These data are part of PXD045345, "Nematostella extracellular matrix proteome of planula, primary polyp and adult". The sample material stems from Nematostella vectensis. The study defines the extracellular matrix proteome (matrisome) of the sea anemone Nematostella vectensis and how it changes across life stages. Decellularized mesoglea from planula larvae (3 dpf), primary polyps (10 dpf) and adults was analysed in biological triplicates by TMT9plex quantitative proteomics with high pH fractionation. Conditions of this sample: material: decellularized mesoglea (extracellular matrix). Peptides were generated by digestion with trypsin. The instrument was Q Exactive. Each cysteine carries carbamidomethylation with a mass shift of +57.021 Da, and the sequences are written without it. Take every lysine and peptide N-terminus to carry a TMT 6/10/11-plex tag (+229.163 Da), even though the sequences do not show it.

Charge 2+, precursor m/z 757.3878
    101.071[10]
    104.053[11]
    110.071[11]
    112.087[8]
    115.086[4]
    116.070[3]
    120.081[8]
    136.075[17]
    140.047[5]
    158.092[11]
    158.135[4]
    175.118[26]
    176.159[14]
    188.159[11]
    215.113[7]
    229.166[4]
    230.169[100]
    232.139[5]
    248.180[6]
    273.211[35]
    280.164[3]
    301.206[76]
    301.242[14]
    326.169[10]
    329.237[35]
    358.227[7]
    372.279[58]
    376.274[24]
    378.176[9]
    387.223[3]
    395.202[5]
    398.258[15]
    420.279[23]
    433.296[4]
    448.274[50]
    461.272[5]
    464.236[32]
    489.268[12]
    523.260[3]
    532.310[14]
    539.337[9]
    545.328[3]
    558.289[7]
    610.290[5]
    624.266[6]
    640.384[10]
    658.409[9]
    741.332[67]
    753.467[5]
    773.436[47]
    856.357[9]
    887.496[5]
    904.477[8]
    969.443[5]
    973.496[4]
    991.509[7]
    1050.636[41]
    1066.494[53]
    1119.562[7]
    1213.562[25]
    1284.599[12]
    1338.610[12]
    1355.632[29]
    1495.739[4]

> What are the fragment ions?
y(1) (175.118) | y(2) (232.139) | y(3) (395.202) | y(4) (523.260) | y(5) (610.290) | y(6) (741.332) | y(7) (856.357) | y(8) (969.443) | y(9) (1066.494) | y(10) (1213.562) | b(1) (301.206) | b(2) (448.274) | b(3) (545.328) | b(4) (658.409) | b(5) (773.436) | b(6) (904.477) | b(7) (991.509) | b(8) (1119.562) | y(1)-NH3 (158.092) | y(2)-NH3 (215.113) | y(3)-NH3 (378.176) | b(7)-H2O (973.496) | a(1) (273.211) | a(2) (420.279) | PLD internal (326.169) | imm Q (101.071) | imm M (104.053) | imm R-NH3 (112.087) | imm F (120.081) | imm Y (136.075) | whole tag (230.169)

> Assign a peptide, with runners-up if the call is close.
{"AFPLDMSQYGR": 0.99}

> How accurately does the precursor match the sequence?
m/z (calc) = 757.3872; error = +0.8 ppm.

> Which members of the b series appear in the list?
b1, b2, b3, b4, b5, b6, b7 and b8.

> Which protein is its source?
Choline/carnitine acyltransferase domain-containing protein (NEMVEDRAFT_v1g167183, A7S6T0), residues 221 to 231.